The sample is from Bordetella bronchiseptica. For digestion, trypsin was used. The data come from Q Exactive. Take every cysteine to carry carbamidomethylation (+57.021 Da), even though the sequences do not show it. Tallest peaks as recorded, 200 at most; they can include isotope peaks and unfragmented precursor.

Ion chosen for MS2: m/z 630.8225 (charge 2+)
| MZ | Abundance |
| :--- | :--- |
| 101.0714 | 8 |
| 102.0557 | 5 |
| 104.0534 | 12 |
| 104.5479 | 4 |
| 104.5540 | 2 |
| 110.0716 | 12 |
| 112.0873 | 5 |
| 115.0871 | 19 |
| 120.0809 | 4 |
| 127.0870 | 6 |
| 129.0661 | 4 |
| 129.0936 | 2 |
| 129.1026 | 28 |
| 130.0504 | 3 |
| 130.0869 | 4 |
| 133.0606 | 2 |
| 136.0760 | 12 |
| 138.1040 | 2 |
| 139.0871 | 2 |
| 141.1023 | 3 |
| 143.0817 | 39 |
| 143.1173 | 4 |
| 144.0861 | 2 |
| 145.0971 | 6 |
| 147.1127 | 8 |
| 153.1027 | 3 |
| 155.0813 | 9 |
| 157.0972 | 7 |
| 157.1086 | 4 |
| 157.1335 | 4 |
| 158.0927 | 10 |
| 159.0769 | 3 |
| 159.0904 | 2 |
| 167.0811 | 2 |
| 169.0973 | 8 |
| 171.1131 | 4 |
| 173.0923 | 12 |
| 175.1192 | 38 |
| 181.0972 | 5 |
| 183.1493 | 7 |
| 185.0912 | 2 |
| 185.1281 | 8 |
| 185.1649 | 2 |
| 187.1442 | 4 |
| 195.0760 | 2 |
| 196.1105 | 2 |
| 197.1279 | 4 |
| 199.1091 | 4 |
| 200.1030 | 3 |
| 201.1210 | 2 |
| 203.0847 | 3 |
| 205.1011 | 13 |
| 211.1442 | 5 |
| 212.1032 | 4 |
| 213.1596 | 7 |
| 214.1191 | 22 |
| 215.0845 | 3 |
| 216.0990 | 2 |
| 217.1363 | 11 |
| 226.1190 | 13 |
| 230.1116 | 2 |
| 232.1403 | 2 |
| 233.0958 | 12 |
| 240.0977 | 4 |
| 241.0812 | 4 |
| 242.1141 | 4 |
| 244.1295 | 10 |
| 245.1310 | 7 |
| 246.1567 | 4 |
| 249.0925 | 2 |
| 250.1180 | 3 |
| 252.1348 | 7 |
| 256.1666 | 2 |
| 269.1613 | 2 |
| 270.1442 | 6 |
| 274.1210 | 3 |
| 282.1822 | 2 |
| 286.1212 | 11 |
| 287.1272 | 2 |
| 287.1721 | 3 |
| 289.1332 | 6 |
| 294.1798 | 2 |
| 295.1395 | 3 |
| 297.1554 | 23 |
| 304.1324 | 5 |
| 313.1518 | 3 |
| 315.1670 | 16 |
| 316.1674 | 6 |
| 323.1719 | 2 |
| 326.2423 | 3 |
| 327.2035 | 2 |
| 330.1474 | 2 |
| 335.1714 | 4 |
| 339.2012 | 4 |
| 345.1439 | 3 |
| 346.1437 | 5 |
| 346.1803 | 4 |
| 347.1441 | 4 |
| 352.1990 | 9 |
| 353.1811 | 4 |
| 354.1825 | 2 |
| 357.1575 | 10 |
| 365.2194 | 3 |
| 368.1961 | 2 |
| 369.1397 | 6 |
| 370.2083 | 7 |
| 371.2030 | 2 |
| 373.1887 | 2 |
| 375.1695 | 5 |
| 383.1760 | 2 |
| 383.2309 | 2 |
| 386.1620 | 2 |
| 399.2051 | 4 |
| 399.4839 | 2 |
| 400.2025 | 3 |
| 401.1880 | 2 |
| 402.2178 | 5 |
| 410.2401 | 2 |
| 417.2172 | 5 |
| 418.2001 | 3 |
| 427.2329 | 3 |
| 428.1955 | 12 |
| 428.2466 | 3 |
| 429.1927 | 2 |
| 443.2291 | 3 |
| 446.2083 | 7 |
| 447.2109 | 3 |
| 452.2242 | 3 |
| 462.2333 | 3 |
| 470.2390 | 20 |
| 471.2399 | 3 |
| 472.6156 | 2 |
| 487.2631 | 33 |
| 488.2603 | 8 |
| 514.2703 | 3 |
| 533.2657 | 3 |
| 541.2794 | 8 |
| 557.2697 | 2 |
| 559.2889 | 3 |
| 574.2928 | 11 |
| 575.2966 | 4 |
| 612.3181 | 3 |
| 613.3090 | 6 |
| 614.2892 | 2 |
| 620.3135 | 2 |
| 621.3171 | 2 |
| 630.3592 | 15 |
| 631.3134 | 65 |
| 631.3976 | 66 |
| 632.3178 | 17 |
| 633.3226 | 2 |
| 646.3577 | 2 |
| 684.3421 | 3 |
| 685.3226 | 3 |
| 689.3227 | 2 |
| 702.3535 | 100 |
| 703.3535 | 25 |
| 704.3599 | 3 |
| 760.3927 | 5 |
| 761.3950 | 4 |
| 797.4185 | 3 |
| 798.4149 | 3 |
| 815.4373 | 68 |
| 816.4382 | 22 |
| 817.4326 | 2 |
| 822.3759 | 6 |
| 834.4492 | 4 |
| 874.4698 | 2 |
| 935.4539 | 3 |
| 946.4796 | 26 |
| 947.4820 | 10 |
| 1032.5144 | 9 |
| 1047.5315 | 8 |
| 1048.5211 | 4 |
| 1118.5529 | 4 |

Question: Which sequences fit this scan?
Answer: AAATMLAGSPGSAR
Match confidence: confident, 99%

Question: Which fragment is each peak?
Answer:
175.1192	y1
246.1567	y2
487.2631	y5
574.2928	y6
702.3535	y8
815.4373	y9
946.4796	y10
1047.5315	y11
143.0817	b2
214.1191	b3
315.1670	b4
446.2083	b5
559.2889	b6
157.1086	y1-18
158.0927	y1-17
470.2390	y5-17
557.2697	y6-17
613.3090	y7-18
614.2892	y7-17
684.3421	y8-18
685.3226	y8-17
196.1105	b3-18
297.1554	b4-18
428.1955	b5-18
541.2794	b6-18
612.3181	b7-18
115.0871	a2
287.1721	a4
101.0714	internal AG-28
127.0870	internal PG-28
129.0661	internal AG
145.0971	internal AT-28
155.0813	internal PG
157.0972	internal SP-28
157.1335	internal LA-28
159.0769	internal SA
167.0811	internal SP-18
173.0923	internal AT
185.0912	internal SP
185.1281	internal LA
205.1011	internal TM-28
215.0845	internal TM-18
216.0990	internal AGS
217.1363	internal ML-28
226.1190	internal AAT-18
233.0958	internal TM
242.1141	internal GSP
244.1295	internal AAT
245.1310	internal ML
286.1212	internal ATM-18
304.1324	internal ATM
313.1518	internal AGSP
316.1674	internal MLA
346.1803	internal TML
373.1887	internal MLAG
375.1695	internal AATM
417.2172	internal ATML
104.0534	immonium M
112.0873	immonium R-17
144.0861	b2 isotope
287.1272	internal ATM-18 isotope
447.2109	b5 isotope
471.2399	y5-17 isotope
575.2966	y6 isotope
703.3535	y8 isotope
704.3599	y8 2nd isotope
816.4382	y9 isotope
947.4820	y10 isotope